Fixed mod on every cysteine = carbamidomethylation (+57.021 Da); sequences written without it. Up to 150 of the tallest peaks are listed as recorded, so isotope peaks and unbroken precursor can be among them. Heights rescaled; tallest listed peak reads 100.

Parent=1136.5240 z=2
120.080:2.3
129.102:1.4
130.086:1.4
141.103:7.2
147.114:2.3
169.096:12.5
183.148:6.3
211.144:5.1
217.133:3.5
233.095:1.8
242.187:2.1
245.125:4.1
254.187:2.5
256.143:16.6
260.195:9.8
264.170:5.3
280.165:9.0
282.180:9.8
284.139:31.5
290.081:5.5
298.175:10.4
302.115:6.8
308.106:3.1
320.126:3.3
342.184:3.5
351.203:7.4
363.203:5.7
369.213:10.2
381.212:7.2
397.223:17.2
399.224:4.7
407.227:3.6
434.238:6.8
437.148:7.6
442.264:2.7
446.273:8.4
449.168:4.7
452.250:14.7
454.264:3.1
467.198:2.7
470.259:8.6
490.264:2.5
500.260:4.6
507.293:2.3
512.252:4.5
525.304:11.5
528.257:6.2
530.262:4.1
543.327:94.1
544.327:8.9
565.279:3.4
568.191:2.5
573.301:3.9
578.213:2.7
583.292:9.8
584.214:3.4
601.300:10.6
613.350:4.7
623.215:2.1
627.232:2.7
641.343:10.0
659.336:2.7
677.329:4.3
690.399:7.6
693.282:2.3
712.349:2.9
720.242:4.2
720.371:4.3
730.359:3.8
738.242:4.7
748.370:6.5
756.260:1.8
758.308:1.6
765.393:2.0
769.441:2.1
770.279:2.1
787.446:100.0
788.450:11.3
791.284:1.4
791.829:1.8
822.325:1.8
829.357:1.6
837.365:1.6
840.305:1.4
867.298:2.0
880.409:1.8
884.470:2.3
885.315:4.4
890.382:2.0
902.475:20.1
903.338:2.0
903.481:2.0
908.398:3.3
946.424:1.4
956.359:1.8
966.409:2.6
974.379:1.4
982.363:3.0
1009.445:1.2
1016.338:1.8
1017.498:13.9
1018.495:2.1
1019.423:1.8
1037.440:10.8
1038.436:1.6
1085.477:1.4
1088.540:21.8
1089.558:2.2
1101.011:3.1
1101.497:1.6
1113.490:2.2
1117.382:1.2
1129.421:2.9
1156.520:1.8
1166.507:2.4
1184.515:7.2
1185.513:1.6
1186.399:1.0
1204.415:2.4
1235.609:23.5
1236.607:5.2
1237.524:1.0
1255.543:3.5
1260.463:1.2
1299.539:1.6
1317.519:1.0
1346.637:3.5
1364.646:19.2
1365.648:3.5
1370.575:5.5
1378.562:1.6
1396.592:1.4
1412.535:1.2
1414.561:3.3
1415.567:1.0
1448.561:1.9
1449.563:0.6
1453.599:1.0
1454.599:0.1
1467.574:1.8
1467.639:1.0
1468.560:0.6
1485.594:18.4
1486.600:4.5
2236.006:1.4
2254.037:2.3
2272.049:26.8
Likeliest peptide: APISTMFCEFADDPFPWLK
Est. probability: 99%
Modifications: only the fixed ones
Molecular formula: C107H150N22O29S2
Calculated monoisotopic mass: 2271.0380 Da
Error: -2.0 ppm
Bonds covered: 18 of 18
Residues the ladder does not order: none
Fragment matches:
147.114: y1 +K
260.195: y2 +L
446.273: y3 +W
543.327: y4 +P
690.399: y5 +F
787.446: y6 +P
902.475: y7 +D
1017.498: y8 +D
1088.540: y9 +A
1235.609: y10 +F
1364.646: y11 +E
1101.011: y18^2
169.096: b2 +AP
282.180: b3 +I
369.213: b4 +S
470.259: b5 +T
601.300: b6 +M
748.370: b7 +F
908.398: b8 +C
1037.440: b9 +E
1184.515: b10 +F
1255.543: b11 +A
1370.575: b12 +D
1485.594: b13 +D
129.102: y1-H2O
130.086: y1-NH3
242.187: y2-H2O
884.470: y7-H2O
1346.637: y11-H2O
264.170: b3-H2O
351.203: b4-H2O
452.250: b5-H2O
583.292: b6-H2O
730.359: b7-H2O
890.382: b8-H2O
1019.423: b9-H2O
1166.507: b10-H2O
1237.524: b11-H2O
1467.574: b13-H2O
141.103: a2
254.187: a3
442.264: a5
573.301: a6
720.371: a7
880.409: a8
1009.445: a9
1156.520: a10
2272.049: precursor
183.148: int PI-CO
211.144: int PI
217.133: int PF-CO
233.095: int TM
245.125: int PF
256.143: int PW-CO
280.165: int PIS-H2O
284.139: int PW
290.081: int CE
298.175: int PIS
302.115: int STM-H2O
308.106: int FC
320.126: int STM
397.223: int PWL
399.224: int PIST
437.148: int FCE
449.168: int FADD
467.198: int STMF
528.257: int PFPW
530.262: int PISTM
568.191: int MFCE
584.214: int FCEF
641.343: int PFPWL
677.329: int PISTMF
120.080: imm(F)
544.327: y4+i
788.450: y6+i
903.481: y7+i
1018.495: y8+i
1038.436: b9+i
1185.513: b10+i
1236.607: y10+i
1365.648: y11+i
1486.600: b13+i

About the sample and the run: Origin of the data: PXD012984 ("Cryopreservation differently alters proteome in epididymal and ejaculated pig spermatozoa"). Sampled organism(s): Sus scrofa domesticus. Sample details: material: spermatozoa. Digestion enzyme: trypsin. Acquisition instrument: TripleTOF 5600.